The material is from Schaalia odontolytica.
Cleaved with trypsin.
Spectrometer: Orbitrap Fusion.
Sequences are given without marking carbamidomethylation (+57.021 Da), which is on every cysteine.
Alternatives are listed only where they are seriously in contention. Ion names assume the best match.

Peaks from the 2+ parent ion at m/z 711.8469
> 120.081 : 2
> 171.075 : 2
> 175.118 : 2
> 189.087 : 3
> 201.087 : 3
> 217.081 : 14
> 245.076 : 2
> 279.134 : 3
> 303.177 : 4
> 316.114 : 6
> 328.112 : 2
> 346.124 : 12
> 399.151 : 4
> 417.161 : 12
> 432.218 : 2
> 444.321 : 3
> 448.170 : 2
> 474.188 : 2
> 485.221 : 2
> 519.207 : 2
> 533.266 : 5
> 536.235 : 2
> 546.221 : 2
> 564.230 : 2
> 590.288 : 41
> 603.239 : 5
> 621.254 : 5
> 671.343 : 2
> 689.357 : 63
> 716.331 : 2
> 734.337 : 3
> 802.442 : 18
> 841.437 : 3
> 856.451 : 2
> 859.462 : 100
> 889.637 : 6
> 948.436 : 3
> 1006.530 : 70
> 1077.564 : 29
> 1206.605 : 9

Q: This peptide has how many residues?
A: Length: 14 residues.

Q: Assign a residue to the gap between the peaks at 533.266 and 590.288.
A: The residue mass of glycine (G) is 57.021, which matches the gap of 57.022.

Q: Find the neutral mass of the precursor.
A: 1421.679 Da, found by subtracting 1.00728 from the m/z and multiplying the difference by 2.

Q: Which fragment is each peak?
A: 175.118 = y1, 303.177 = y3, 432.218 = y4, 533.266 = y5, 590.288 = y6, 689.357 = y7, 802.442 = y8, 859.462 = y9, 1006.530 = y10, 1077.564 = y11, 1206.605 = y12, 217.081 = b2, 346.124 = b3, 417.161 = b4, 564.230 = b5, 621.254 = b6, 734.337 = b7, 671.343 = y7-H2O, 328.112 = b3-H2O, 399.151 = b4-H2O, 546.221 = b5-H2O, 603.239 = b6-H2O, 189.087 = a2, 536.235 = a5, 201.087 = internal EA, 245.076 = internal DE, 316.114 = internal DEA, 120.081 = immonium F

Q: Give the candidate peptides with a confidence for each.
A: TDEAFGIVGTEGAR
Assignment confidence: confident
Close rivals: -

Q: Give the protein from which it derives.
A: Mercuric reductase (APY09_05900, A0A0V8RSJ4), residues 69 to 82.